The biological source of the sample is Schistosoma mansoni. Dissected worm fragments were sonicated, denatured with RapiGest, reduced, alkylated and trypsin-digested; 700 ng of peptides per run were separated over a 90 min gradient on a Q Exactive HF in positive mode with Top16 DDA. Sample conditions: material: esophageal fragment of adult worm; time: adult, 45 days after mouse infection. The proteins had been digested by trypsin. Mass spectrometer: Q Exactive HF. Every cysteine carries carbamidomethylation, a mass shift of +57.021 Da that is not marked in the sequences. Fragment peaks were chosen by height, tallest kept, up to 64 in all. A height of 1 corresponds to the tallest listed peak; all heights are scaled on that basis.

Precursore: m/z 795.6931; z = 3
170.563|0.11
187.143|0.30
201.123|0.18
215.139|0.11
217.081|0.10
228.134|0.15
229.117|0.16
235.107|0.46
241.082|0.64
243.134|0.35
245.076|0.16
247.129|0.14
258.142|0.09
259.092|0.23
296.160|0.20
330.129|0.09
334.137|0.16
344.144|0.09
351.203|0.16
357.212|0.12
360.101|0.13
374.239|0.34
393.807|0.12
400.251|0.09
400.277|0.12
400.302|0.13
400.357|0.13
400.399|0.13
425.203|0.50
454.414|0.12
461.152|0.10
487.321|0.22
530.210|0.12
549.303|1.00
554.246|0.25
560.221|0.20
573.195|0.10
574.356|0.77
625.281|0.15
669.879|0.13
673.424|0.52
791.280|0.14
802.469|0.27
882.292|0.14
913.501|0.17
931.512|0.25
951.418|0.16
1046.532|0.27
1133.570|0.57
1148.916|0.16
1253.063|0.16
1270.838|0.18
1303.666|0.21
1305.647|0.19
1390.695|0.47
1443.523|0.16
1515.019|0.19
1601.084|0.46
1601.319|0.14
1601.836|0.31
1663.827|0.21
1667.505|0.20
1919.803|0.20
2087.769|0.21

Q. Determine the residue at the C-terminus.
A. Lysine, K.

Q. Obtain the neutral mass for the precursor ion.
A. 2384.057 Da. Working: subtract the proton mass 1.00728 from the m/z, then multiply by 3.

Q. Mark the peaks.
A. 241.082 [b2-H2O]; 258.142 [int. LSG]; 259.092 [b2]; 357.212 [y3-NH3]; 374.239 [y3]; 461.152 [int. SDEE]; 487.321 [y4]; 574.356 [y5]; 673.424 [y6]; 802.469 [y7]; 882.292 [b7]; 913.501 [y8-H2O]; 931.512 [y8]; 1046.532 [y9]; 1133.570 [y10]; 1303.666 [y12]; 1390.695 [y13]; 1663.827 [y15]

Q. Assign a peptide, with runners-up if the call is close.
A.
* [Acetyl]-TDFSDNCLSGLSDEEVSLNLK | 99%

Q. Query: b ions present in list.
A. b2 and b7.

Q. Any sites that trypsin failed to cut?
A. There are none.